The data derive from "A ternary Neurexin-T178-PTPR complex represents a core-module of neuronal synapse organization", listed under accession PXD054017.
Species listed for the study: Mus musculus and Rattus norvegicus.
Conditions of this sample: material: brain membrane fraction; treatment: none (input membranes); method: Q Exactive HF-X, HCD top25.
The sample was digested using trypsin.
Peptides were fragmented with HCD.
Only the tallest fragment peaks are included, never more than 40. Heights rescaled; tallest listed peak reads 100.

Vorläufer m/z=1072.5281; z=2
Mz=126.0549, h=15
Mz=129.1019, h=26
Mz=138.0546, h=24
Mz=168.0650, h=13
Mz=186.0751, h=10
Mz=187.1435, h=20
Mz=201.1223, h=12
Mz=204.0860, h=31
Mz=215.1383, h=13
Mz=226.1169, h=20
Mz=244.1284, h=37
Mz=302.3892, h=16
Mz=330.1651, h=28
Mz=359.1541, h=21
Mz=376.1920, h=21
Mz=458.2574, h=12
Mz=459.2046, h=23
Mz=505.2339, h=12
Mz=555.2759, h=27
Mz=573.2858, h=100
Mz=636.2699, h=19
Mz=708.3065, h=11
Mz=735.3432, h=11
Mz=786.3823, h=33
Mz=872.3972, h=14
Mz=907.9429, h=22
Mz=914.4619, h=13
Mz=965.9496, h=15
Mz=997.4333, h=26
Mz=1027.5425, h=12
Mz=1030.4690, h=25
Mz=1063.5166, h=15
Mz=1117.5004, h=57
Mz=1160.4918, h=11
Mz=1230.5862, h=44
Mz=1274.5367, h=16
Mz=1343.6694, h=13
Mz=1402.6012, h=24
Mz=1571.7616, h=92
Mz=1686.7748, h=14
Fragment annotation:
a2: 187.14
internal LS: 201.12
b2: 215.14
internal DK: 244.13
b3: 330.17
internal DKD: 359.15
y4: 376.19
b4: 458.26
y5: 505.23
b5-18: 555.28
b5: 573.29
y6: 636.27
y7: 735.34
y15(2+): 786.38
y8: 872.40
y17(2+): 907.94
b8: 914.46
b9: 1027.54
y10: 1030.47
precursor-18(2+): 1063.52
y11: 1117.50
y12: 1230.59
y13: 1343.67
y15: 1571.76
y16: 1686.77
Peptide matches:
1. TLDKDPMLLSGTHVMEGSGR, secure
Modified residues: none
Calculated monoisotopic mass: 2143.0402 Da
Matched intensity: 71%
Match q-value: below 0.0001